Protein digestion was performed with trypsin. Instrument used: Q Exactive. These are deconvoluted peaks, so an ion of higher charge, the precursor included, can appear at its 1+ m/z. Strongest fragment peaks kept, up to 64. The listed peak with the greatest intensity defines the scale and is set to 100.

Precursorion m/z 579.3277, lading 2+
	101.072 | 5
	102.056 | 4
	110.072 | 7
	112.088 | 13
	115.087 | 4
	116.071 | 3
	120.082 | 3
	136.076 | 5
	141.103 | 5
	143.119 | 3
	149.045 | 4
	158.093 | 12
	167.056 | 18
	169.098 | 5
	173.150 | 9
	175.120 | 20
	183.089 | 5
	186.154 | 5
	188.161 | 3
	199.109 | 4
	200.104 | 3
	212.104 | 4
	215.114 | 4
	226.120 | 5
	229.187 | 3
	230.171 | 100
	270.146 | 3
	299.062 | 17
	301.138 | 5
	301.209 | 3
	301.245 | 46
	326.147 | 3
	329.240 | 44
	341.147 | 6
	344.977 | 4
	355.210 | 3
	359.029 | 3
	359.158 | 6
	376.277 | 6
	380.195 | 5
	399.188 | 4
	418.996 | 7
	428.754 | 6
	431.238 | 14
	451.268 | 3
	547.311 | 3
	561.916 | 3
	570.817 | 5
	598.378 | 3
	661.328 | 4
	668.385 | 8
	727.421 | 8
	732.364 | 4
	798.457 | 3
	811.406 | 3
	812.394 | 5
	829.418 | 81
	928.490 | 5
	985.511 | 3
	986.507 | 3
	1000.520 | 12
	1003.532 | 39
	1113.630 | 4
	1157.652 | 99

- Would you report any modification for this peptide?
  Yes, the following: a TMT 6/10/11-plex tag on the N-terminus.

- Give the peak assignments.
  101.07: imm. Q | 102.06: imm. E | 112.09: imm. R-NH3 | 158.09: y1-NH3 | 175.12: y1 | 215.11: y2-NH3 | 230.17: whole tag | 270.15: PAT internal | 301.25: a1 | 329.24: b1 | 399.19: PATE internal | 431.24: y4 | 570.82: p-NH3^2+ | 598.38: b4 | 661.33: y6 | 727.42: b5 | 732.36: y7 | 798.46: b6 | 811.41: y8-H2O | 812.39: y8-NH3 | 829.42: y8 | 1157.65: p

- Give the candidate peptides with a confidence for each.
  (tmt)-VPATEAQGR
Reliability: 0.99
Runners-up: none found